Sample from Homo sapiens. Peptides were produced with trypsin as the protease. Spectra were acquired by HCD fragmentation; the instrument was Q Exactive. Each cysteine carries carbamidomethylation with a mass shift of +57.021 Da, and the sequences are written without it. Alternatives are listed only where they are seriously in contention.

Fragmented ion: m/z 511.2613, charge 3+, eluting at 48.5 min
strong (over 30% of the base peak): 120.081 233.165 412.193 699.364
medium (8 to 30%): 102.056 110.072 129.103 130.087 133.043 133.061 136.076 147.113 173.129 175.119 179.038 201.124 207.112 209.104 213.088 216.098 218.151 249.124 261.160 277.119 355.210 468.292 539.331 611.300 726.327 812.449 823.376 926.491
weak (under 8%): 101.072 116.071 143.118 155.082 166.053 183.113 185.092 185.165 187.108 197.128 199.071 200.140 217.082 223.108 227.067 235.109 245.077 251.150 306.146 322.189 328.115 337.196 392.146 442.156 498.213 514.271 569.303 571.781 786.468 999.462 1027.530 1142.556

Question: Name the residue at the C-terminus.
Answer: K (lysine).

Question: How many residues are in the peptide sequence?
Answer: Residue count: 13.

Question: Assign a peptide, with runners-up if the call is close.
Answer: LFEDTNLCAIHAK (99%)

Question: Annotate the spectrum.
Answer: immonium F at 120.081, a2 at 233.165, y6 at 699.364, y3 at 355.210, y1-H2O at 129.103, immonium H at 110.072, y5 at 539.331, int FE-CO at 249.124, y1 at 147.113, y2 at 218.151, b2 at 261.160, y2-NH3 at 201.124, int FE at 277.119, immonium C(cam) at 133.043, immonium E at 102.056, y1-NH3 at 130.087, y7 at 812.449, int TN at 216.098, int HA at 209.104, y8 at 926.491, y4 at 468.292, int DT at 217.082, int DT-H2O at 199.071, int AIH at 322.189, int IH at 251.150, int ED at 245.077, y10 at 1142.556, int ED-H2O at 227.067, y2-H2O at 200.140, y10²⁺ at 571.781, y9²⁺ at 514.271, int FED at 392.146, y9 at 1027.530

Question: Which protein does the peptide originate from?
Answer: Histone H3.3 (H3-3A, P84243), residues 104 to 116 (other genes whose proteins hold it: 3).

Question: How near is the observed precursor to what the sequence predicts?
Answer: The mass error is +7.8 ppm, as the calculated m/z is 511.2573.

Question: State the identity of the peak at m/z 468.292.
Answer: m/z 468.292: y4, the last 4 residues (IHAK), charge 1+.

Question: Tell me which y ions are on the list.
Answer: y1, y2, y3, y4, y5, y6, y7, y8, y9 and y10.